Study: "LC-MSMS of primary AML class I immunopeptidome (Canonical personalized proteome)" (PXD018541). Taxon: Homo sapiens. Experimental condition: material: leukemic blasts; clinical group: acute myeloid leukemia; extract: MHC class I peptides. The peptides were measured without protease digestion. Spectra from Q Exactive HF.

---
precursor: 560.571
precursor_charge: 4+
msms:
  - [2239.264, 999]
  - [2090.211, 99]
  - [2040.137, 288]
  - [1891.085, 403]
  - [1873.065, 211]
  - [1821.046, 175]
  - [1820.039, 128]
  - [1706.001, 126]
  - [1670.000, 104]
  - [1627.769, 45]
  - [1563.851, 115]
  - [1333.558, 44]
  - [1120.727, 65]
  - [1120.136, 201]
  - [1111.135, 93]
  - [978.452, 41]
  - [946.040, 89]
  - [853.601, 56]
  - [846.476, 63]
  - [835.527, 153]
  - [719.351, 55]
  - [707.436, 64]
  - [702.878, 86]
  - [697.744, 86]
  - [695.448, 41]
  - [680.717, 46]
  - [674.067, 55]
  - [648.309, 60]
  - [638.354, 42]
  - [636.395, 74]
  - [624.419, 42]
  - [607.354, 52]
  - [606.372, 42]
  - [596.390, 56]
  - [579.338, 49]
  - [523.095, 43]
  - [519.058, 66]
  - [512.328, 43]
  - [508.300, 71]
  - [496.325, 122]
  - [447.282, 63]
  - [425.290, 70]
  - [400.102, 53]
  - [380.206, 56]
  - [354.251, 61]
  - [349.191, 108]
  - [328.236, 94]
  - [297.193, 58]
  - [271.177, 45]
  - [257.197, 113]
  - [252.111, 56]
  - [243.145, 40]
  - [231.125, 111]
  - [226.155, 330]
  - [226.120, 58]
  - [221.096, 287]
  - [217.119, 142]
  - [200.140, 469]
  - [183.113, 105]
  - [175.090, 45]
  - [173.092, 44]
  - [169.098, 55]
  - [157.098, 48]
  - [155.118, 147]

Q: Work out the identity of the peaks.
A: 221.096 = y2 +AM | 349.191 = y3 +K | 648.309 = y6 +NNA | 719.351 = y7 +A | 978.452 = y9 +MQ | 702.878 = y13 2+ | 2040.137 = y18 | 680.717 = y18 3+ | 200.140 = b2 +AK | 328.236 = b3 +K | 579.338 = b5 +HN | 707.436 = b6 +K | 835.527 = b7 +K | 1706.001 = b15 | 1820.039 = b16 +N | 607.354 = b16 3+ | 1891.085 = b17 +A | 946.040 = b17 2+ | 2090.211 = b19 +KA | 183.113 = b2-NH3 | 447.282 = b4-H2O | 1873.065 = b17-H2O | 1120.136 = precursor 2+ | 2239.264 = precursor | 243.145 = internal-NK | 252.111 = internal-HN | 257.197 = internal-KK | 271.177 = internal-AKA | 380.206 = internal-KHN | 508.300 = internal-KKHN | 1821.046 = b16 isotope

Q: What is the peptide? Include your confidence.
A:
  AKKHNKKGLKKMQANNAKAM [99%]

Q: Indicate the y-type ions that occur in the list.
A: y2, y3, y6, y7, y9, y13 and y18.

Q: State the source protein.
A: Large ribosomal subunit protein eL29 (RPL29, P47914), residues 46 to 65.